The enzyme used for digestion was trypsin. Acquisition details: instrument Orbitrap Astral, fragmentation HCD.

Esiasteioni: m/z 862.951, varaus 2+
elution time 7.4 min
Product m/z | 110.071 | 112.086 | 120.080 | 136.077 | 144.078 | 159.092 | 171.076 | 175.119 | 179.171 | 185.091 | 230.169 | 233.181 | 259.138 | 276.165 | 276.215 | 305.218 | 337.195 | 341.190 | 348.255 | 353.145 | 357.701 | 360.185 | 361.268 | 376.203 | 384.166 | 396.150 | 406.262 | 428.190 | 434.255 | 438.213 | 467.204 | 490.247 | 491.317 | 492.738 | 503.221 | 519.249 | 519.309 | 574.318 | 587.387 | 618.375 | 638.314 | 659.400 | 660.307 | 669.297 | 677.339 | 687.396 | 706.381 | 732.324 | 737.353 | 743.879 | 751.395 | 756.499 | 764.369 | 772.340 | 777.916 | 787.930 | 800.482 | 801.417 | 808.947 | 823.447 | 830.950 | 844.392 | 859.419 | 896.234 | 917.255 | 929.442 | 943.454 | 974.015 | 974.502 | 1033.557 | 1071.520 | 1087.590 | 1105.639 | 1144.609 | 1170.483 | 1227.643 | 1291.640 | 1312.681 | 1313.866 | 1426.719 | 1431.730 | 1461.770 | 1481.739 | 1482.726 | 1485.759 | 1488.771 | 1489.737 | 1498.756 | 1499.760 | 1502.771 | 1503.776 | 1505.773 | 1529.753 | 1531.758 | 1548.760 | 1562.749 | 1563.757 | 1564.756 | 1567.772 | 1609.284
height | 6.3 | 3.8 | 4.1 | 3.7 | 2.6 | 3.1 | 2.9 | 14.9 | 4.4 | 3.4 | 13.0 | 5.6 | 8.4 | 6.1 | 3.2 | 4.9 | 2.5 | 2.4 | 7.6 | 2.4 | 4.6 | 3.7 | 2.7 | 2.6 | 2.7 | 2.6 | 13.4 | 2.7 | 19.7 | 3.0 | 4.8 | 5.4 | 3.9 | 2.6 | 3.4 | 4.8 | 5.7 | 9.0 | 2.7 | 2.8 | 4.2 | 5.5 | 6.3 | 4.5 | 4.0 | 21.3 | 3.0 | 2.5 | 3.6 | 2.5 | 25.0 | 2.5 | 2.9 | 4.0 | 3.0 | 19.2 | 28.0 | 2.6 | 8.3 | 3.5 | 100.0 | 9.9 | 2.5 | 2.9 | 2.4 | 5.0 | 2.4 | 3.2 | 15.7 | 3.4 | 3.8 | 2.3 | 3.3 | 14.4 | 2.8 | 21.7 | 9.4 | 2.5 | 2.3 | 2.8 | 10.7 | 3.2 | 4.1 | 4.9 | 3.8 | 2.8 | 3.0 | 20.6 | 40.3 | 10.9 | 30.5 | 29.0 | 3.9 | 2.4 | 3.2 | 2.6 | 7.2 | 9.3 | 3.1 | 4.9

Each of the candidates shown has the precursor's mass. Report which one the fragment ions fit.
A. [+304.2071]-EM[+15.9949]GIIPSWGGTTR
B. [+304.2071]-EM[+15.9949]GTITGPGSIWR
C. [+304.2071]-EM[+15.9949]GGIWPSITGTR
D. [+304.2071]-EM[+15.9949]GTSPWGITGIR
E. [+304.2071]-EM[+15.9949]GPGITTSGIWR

Candidate A. b and y ions with a match: 11 for A, 6 for B, 7 for C, 6 for D and 6 for E.

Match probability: 99%
Fragment assignments: y1 at 175.12, y2 at 276.17, y6 at 677.34, y7 at 764.37, y9 at 974.50, y10 at 1087.59, y11 at 1144.61, y12 at 1291.64, b1 at 434.26, b3 at 638.31, b4 at 751.40, y2-NH3 at 259.14, y3-NH3 at 360.19, y6-NH3 at 660.31, y8-NH3 at 844.39, y12-CH4SO at 1227.64, b3-CH4SO at 574.32, b4-CH4SO at 687.40, b5-CH4SO at 800.48, b11-H2O at 1431.73, a1 at 406.26, precursor-CH4SO++ at 830.95, int(PSWG) at 428.19, immonium R-NH3 at 112.09, immonium W at 159.09